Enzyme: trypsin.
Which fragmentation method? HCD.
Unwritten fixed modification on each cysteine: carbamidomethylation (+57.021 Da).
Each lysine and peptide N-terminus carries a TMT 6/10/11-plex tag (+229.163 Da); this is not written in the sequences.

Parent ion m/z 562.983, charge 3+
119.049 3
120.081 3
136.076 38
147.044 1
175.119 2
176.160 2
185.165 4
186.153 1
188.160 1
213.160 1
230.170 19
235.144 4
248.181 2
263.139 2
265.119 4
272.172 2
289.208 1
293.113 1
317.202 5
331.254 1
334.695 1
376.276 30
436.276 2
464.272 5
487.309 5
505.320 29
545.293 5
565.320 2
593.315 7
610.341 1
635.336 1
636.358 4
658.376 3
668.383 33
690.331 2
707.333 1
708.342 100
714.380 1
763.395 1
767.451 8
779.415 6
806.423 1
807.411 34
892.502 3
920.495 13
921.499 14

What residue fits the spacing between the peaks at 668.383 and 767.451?
A gap of 99.068 fits valine (V), residue mass 99.068.

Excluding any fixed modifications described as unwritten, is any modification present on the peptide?
No, none to report.

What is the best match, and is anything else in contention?
  SFEDVLVYEK | almost certain, 99%

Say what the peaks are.
b4 at 708.342 | imm Y at 136.076 | b5 at 807.411 | y3 at 668.383 | y1 at 376.276 | y2 at 505.320 | whole tag at 230.170 | b6 iso1 at 921.499 | b6 at 920.495 | y4 at 767.451 | b3 at 593.315 | a5 at 779.415 | b2 at 464.272 | y2-18 at 487.309 | b1 at 317.202 | int VY-28 at 235.144 | int YE-28 at 265.119 | int VL-28 at 185.165 | imm F at 120.081 | a6 at 892.502 | a2 at 436.276 | a3 at 565.320 | int VY at 263.139 | b4-18 at 690.331 | int YE at 293.113 | a1 at 289.208 | int VL at 213.160 | y3^2 at 334.695

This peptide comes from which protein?
[Pyruvate dehydrogenase (acetyl-transferring)] kinase, mitochondrial (Pdk, P91622), residues 92 to 101.

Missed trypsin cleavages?
No missed sites.